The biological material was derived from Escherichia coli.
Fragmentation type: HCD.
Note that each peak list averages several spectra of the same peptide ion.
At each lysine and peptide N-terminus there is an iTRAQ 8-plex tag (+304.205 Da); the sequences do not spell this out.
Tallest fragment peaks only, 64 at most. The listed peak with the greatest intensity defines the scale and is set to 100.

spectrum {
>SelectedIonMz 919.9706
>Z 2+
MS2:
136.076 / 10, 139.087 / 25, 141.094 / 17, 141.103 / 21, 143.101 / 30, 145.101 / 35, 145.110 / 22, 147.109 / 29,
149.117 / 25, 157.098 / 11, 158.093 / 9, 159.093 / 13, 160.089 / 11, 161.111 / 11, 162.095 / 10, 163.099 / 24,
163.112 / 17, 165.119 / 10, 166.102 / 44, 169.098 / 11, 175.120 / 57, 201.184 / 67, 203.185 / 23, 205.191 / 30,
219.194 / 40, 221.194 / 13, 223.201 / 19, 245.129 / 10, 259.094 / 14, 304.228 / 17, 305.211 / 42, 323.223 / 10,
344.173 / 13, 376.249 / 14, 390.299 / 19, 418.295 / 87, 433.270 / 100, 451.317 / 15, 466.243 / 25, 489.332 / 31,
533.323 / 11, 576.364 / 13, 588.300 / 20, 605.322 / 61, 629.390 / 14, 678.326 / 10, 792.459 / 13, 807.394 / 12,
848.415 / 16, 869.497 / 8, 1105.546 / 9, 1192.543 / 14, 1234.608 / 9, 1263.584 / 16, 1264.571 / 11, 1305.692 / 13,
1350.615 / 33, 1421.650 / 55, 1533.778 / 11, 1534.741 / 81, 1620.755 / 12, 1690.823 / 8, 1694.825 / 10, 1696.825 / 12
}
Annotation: 175.120 is y1, 605.322 is y4, 848.415 is y6, 1192.543 is y9, 1263.584 is y10, 1350.615 is y11, 1421.650 is y12, 418.295 is b1, 489.332 is b2, 576.364 is b3, 1234.608 is b9, 158.093 is y1-NH3, 344.173 is y2-NH3, 588.300 is y4-NH3, 629.390 is b4-H2O, 390.299 is a1, 159.093 is W immonium, 305.211 is cleaved tag, 1264.571 is y10 isotope
Leading candidate: LASASQENEPFWR
Estimated probability: 99%
Chemical formula: C75[13C]7H123N22[15N]O25
Calculated mass: 1837.9266 Da
Matched intensity: 35%